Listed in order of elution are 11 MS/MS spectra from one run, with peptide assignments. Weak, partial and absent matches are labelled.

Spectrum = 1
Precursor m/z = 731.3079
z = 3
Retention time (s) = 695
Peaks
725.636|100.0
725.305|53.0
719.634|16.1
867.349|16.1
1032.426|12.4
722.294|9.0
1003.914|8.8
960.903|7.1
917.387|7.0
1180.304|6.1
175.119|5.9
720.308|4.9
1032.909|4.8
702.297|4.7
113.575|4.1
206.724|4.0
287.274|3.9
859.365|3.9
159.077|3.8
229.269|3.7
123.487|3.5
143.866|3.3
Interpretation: QGSSVSQDRDSEGHSEDSER (confidence 0.90)
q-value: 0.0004
Organism: Homo sapiens
Residues whose order the peaks leave open: S3-V5, S6-D8, R9-G13, S15-E19
Peaks accounted for:
mz,ion
175.119,y1
702.297,y12++
722.294,y6
725.305,parent-H2O+++
725.636,parent-NH3+++
859.365,y7
867.349,y15++
1003.914,y18++
1032.426,y19++

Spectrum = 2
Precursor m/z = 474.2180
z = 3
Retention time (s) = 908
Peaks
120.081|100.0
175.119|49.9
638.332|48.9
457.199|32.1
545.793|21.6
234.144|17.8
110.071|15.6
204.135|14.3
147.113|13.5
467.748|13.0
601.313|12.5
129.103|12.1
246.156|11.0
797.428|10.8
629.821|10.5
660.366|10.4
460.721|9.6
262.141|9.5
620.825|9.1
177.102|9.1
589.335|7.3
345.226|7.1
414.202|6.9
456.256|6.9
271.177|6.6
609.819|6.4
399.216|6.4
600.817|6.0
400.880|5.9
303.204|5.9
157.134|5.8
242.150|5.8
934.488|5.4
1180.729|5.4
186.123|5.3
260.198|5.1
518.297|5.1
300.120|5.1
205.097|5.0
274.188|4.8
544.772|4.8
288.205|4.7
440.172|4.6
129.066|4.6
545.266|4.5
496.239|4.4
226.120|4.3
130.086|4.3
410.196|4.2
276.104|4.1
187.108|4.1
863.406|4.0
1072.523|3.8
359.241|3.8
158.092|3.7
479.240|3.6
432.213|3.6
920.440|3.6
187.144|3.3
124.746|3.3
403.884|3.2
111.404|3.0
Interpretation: GAM[Oxidation]GPAGPDGHQGPR (confidence 0.99)
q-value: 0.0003
Organism: Homo sapiens
Residues whose order the peaks leave open: G1-A2, P8-P14
Peaks accounted for:
mz,ion
110.071,imm(H)
129.066,b2
158.092,y1-NH3
175.119,y1
276.104,b3
432.213,y8++
460.721,y9++
496.239,y10++
544.772,y11++
863.406,y8
920.440,y9
Likely also present: FGQGVHHAASQVGK, charge 3, m/z 474.91; its peaks: y1 147.113, y2 204.135, b2 205.097, y3 303.204, y5 518.297, y6 589.335, y7 660.366, y8 797.428, y9 934.488

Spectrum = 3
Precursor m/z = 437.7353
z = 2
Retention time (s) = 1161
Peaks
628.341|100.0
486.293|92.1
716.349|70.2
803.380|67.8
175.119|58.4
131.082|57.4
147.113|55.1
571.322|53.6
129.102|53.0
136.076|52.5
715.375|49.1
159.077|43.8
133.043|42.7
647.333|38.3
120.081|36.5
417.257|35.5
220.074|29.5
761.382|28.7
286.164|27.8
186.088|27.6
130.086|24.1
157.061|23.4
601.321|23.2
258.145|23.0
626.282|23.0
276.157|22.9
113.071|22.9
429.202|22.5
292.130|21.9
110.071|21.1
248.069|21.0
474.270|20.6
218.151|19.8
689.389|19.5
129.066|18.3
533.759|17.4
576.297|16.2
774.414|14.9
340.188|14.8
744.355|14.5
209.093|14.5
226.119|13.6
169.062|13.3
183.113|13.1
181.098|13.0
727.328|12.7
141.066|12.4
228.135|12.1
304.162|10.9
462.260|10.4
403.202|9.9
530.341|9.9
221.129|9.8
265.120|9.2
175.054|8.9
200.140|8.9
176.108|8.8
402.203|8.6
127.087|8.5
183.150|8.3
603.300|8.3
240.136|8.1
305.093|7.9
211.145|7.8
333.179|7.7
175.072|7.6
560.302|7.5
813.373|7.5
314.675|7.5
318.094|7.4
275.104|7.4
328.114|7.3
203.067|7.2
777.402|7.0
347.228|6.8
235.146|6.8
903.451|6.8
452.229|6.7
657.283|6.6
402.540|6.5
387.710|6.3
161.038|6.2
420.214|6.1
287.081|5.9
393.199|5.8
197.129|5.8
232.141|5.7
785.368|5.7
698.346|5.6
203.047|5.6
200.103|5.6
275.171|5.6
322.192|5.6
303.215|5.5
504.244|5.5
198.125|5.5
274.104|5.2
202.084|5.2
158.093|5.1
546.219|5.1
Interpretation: LNSNLDAK (confidence 0.90)
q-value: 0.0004
Organism: Homo sapiens
Residues whose order the peaks leave open: none
Peaks accounted for:
mz,ion
129.102,y1-H2O
130.086,y1-NH3
147.113,y1
200.140,a2
218.151,y2
228.135,b2
333.179,y3
429.202,b4
560.302,y5
647.333,y6
744.355,y7-NH3
761.382,y7
Likely also present: C[Carbamidomethyl]SGPGLER, charge 2, m/z 438.21; its peaks: y1 175.119, b2 248.069, y2 304.162, b3 305.093, y4 474.270, y5 571.322, y6 628.341, y7 715.375

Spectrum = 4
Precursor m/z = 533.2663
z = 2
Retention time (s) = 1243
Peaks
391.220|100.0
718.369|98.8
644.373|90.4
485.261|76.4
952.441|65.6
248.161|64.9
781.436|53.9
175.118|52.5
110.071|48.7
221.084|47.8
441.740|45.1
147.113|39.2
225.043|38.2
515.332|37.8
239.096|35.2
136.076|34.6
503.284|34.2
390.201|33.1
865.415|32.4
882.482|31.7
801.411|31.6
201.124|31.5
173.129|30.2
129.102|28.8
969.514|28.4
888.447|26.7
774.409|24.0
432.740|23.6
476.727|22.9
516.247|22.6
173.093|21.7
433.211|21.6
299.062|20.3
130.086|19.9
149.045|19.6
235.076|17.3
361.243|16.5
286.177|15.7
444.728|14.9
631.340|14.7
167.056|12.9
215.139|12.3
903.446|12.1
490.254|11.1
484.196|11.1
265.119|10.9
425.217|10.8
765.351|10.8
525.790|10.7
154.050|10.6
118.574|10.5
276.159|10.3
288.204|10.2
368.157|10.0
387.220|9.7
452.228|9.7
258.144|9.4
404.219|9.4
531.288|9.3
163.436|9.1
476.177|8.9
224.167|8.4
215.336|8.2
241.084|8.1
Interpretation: LSM[Oxidation]SQLNEK (confidence 0.99)
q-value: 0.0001
Organism: Homo sapiens
Residues whose order the peaks leave open: none
Peaks accounted for:
mz,ion
129.102,y1-H2O
130.086,y1-NH3
147.113,y1
173.129,a2
201.124,b2
258.144,y2-H2O
276.159,y2
390.201,y3
433.211,y7++
444.728,y8-CH4SO++
476.727,y8++
503.284,y4
631.340,y5
718.369,y6
801.411,y7-CH4SO
865.415,y7
888.447,y8-CH4SO
952.441,y8

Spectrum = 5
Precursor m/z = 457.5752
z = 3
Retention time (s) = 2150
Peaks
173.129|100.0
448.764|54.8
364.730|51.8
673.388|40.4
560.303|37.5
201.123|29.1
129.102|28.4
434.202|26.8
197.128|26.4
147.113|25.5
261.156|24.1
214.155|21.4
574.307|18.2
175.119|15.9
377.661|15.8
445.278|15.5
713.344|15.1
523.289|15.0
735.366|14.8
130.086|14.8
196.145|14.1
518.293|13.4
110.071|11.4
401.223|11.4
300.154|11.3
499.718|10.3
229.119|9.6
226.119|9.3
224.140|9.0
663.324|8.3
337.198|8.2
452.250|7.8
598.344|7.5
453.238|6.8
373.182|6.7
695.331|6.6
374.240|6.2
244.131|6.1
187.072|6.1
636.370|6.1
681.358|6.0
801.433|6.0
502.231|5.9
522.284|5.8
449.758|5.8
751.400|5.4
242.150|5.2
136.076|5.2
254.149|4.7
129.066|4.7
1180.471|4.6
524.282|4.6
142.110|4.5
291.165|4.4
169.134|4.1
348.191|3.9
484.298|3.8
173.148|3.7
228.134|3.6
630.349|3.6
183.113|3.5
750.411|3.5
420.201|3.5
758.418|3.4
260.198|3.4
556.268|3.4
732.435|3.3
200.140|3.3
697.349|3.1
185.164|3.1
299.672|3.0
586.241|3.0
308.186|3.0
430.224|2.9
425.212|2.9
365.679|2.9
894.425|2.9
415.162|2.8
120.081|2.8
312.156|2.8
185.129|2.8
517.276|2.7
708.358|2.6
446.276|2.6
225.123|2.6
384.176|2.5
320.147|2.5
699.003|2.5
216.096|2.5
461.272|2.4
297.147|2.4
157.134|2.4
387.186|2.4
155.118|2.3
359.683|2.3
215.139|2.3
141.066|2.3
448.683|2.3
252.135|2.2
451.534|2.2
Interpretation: RTDEHDLMLLK (confidence 0.90)
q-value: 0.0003
Organism: Homo sapiens
Residues whose order the peaks leave open: R1-D3
Peaks accounted for:
mz,ion
110.071,imm(H)
129.102,y1-H2O
130.086,y1-NH3
147.113,y1
260.198,y2
320.147,b5++
373.182,b3
377.661,b6++
434.202,b7++
499.718,b8++
502.231,b4
556.268,b9++
732.435,y6

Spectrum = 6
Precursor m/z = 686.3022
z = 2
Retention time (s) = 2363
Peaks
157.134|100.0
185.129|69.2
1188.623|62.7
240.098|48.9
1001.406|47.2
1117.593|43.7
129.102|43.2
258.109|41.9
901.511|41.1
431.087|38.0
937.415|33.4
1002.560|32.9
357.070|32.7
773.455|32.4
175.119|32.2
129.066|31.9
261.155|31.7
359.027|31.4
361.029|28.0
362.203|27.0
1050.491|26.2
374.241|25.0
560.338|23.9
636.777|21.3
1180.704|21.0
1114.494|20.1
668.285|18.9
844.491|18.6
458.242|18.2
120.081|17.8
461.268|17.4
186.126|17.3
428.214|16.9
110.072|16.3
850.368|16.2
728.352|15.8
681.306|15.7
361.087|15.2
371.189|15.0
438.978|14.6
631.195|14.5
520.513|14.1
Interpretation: EQLSDM[Oxidation]M[Oxidation]MINK (confidence 0.35) or EQLSDM[Oxidation]MM[Oxidation]INK (confidence 0.30) or EQLSDMM[Oxidation]M[Oxidation]INK (confidence 0.25)
Organism: Homo sapiens
Peaks accounted for for the first candidate:
mz,ion
129.102,y1-H2O
240.098,b2-H2O
258.109,b2
261.155,y2
371.189,b3
374.241,y3
937.415,y8-CH4SO
1001.406,y8
1050.491,y9-CH4SO
1114.494,y9
Likely also present: AIADTGANVVVTGGK, charge 2, m/z 686.88; its peaks: b2 185.129, y4 362.203, y5 461.268, y6 560.338, y8 773.455, y9 844.491, y10 901.511, y11 1002.560, y13 1188.623

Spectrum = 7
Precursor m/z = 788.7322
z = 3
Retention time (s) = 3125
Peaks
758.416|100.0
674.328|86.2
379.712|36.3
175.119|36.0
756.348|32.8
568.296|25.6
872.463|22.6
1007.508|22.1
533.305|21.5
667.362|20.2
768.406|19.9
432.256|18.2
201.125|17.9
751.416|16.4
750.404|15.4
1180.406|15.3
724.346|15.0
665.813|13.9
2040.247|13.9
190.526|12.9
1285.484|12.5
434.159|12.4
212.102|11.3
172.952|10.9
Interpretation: VPEIEVTVEGPNNNNPQTSAVR (confidence 0.90)
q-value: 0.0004
Organism: Homo sapiens
Residues whose order the peaks leave open: V1-E5, V8-N14, P16-Q17, S19-V21
Peaks accounted for:
mz,ion
175.119,y1
201.125,internal-VT
212.102,internal-PN
379.712,y7++
432.256,y4
533.305,y5
568.296,b5
667.362,b6
750.404,b7-H2O
758.416,y7
768.406,b7
872.463,y8

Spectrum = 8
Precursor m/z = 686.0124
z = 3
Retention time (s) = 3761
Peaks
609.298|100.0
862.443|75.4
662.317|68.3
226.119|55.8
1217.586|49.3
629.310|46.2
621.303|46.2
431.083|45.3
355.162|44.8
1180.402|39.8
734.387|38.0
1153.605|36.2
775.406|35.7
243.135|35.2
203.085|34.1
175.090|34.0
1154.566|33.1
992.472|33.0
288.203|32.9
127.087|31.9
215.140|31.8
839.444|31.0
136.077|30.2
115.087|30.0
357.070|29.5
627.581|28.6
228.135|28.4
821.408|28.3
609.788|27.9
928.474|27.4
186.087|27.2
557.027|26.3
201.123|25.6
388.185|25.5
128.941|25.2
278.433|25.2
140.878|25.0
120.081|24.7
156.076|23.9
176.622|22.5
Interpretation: AMAGLGQPLPQEELDAM[Oxidation]IR (confidence 0.90)
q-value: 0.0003
Organism: Homo sapiens
Residues whose order the peaks leave open: A1-M2, A3-Q7, P8-L9, P10-Q11, D15-M17, I18-R19
Peaks accounted for:
mz,ion
175.090,a2
203.085,b2
228.135,internal-GLG
288.203,y2
355.162,internal-PQE
609.298,y10++
621.303,y5
629.310,b7
734.387,y6
839.444,b9
928.474,y8-CH4SO
992.472,y8
1217.586,y10

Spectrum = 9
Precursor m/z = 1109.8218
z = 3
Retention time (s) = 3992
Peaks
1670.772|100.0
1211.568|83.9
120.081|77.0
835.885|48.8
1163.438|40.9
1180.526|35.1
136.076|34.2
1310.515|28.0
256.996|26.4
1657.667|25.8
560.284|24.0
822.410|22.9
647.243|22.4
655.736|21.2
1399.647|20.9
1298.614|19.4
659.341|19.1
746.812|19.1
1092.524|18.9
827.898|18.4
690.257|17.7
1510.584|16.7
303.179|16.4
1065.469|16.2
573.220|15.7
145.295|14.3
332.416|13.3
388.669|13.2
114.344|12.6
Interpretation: GGSNHDGGSSGSYFLSFPSSTSPYEYVQEQR (confidence 0.90)
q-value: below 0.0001
Organism: Homo sapiens
Residues whose order the peaks leave open: G1-Y13, L15-F17, P18-S20, P23-E25, Q28-E29, Q30-R31
Peaks accounted for:
mz,ion
120.081,imm(F)
136.076,imm(Y)
303.179,y2
560.284,y4
573.220,b13-H2O++
647.243,b14-NH3++
659.341,y5
746.812,b16-H2O++
822.410,y6
835.885,y14++
1163.438,b13
1211.568,y9
1298.614,y10
1310.515,b14
1399.647,y11
1657.667,b17
1670.772,y14

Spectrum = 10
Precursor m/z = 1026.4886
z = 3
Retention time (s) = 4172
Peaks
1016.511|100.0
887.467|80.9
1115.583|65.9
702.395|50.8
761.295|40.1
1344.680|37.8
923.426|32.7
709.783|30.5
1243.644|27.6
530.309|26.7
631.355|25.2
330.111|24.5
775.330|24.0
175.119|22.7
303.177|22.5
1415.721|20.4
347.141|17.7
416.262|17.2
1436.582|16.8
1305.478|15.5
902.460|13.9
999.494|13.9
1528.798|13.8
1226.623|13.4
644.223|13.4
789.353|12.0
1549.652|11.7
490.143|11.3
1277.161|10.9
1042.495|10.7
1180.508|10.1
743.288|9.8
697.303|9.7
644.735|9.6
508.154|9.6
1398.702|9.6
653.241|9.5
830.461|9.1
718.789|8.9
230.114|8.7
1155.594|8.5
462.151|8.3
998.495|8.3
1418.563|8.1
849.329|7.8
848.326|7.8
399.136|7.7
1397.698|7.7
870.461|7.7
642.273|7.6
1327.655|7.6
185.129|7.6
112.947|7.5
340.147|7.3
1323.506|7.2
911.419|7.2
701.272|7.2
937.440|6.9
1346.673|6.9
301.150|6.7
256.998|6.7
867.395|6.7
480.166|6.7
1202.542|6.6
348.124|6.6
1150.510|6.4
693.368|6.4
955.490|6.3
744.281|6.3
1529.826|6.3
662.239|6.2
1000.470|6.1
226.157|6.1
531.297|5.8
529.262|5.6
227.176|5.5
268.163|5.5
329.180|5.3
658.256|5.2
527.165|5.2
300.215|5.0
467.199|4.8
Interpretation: EAM[Oxidation]C[Carbamidomethyl]PGVSGEDSSLLLATQVEGQATNLQR (confidence 0.99)
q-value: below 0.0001
Organism: Homo sapiens
Residues whose order the peaks leave open: E1-M3, P5-G6, G9-S13
Peaks accounted for:
mz,ion
175.119,y1
185.129,internal-LA
227.176,internal-LL
230.114,internal-TQ
301.150,internal-ATQ
303.177,y2
329.180,internal-TQV
330.111,b3-H2O
348.124,b3
416.262,y3
462.151,internal-M[Oxidation]C[Carbamidomethyl]PG
490.143,b4-H2O
508.154,b4
530.309,y4
631.355,y5
644.223,b6-H2O
662.239,b6
697.303,b7-CH4SO
702.395,y6
743.288,b7-H2O
761.295,b7
830.461,y7
848.326,b8
849.329,b8 isotope
887.467,y8
998.495,y9-H2O
999.494,y9-NH3
1016.511,y9
1115.583,y10
1226.623,y11-NH3
1243.644,y11
1277.161,y25-NH3++
1305.478,b13-H2O
1323.506,b13
1327.655,y12-NH3
1344.680,y12
1397.698,y13-H2O
1398.702,y13-NH3
1415.721,y13
1418.563,b14-H2O
1436.582,b14
1528.798,y14
1549.652,b15

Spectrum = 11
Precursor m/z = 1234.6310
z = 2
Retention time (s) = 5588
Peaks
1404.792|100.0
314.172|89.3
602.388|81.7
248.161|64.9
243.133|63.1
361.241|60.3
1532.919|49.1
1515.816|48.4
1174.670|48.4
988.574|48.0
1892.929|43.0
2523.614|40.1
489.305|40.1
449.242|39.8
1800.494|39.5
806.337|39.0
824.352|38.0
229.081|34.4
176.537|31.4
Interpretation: IEAYMDTLQTQWSWILQITK (confidence 0.90)
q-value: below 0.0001
Organism: Homo sapiens
Residues whose order the peaks leave open: I1-E2, Y4-T7, L8-Q11, S13-I15, T19-K20
Peaks accounted for:
mz,ion
243.133,b2
248.161,y2
314.172,b3
361.241,y3
489.305,y4
602.388,y5
806.337,b7-H2O
824.352,b7
988.574,y8
1174.670,y9

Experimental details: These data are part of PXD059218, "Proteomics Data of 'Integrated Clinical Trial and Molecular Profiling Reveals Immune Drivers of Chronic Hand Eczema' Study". Material from Homo sapiens was analysed. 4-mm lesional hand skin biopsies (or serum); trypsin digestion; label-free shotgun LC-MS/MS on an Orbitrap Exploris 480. The sample: material: skin. Cleavage enzyme: trypsin. Acquisition: HCD on Orbitrap Exploris 480.